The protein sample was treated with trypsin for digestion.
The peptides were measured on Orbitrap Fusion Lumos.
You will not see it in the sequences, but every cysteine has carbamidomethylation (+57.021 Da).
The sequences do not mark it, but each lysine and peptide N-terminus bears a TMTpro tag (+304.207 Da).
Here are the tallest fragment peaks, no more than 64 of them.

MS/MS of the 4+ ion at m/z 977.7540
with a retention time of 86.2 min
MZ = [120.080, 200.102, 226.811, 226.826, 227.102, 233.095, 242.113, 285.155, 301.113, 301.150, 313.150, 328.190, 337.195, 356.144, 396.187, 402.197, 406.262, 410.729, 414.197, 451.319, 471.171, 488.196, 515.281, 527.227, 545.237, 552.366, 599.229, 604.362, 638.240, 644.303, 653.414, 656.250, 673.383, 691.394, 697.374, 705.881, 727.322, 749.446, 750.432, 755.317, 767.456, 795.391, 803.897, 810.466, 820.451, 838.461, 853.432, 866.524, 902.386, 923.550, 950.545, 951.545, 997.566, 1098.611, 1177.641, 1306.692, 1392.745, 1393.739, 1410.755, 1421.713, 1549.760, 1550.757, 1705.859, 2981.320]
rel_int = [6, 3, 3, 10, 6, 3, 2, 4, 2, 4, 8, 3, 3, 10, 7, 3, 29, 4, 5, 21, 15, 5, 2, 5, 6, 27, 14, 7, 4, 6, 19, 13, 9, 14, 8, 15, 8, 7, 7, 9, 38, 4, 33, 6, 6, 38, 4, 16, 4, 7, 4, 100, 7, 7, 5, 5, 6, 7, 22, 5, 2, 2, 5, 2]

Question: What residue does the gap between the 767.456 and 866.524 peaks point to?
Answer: The spacing of 99.068 matches valine (V), whose residue mass is 99.068.

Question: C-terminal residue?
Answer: Lysine, K.

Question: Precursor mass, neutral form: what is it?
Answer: Take the m/z, subtract 1.00728, multiply what remains by 4, and you get 3906.987 Da.

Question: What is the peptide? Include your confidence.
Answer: TPTSFLPEEDQGVFMTTAQLPSGATMVNTTK
Probability correct: 99%

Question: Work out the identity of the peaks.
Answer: {"y1": 451.319, "y2": 552.366, "y3": 653.414, "y4": 767.456, "y5": 866.524, "y6": 997.566, "y7": 1098.611, "y11": 1410.755, "y11²⁺": 705.881, "b1": 406.262, "b3": 604.362, "b4": 691.394, "b5": 838.461, "b6": 951.545, "b8": 1177.641, "b9": 1306.692, "b10": 1421.713, "b11": 1549.760, "b13": 1705.859, "y4-H2O": 749.446, "y4-NH3": 750.432, "y11-H2O": 1392.745, "y11-NH3": 1393.739, "y11-NH3²⁺": 697.374, "b4-H2O": 673.383, "b5-H2O": 820.451, "a5": 810.466, "a6": 923.550, "int(AQ)": 200.102, "int(PE)": 227.102, "int(MT)": 233.095, "int(PSG)": 242.113, "int(QGV)": 285.155, "int(DQG)": 301.113, "int(TAQ)": 301.150, "int(PSGA)": 313.150, "int(PEE)": 356.144, "int(TTAQ)": 402.197, "int(PSGAT)": 414.197, "int(PEED)": 471.171, "int(PSGATM)": 545.237, "int(PEEDQ)": 599.229, "int(PEEDQG)": 656.250, "imm. F": 120.080, "b11 isotope": 1550.757}

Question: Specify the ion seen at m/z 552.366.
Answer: At m/z 552.366 the ion is y2, which denotes the last 2 residues (TK), charge 1+.

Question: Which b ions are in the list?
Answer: b1, b3, b4, b5, b6, b8, b9, b10, b11 and b13.

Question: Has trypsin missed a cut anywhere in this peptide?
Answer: There are none.

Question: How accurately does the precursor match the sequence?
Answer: The m/z calculates to 977.7543, so the error is -0.3 ppm.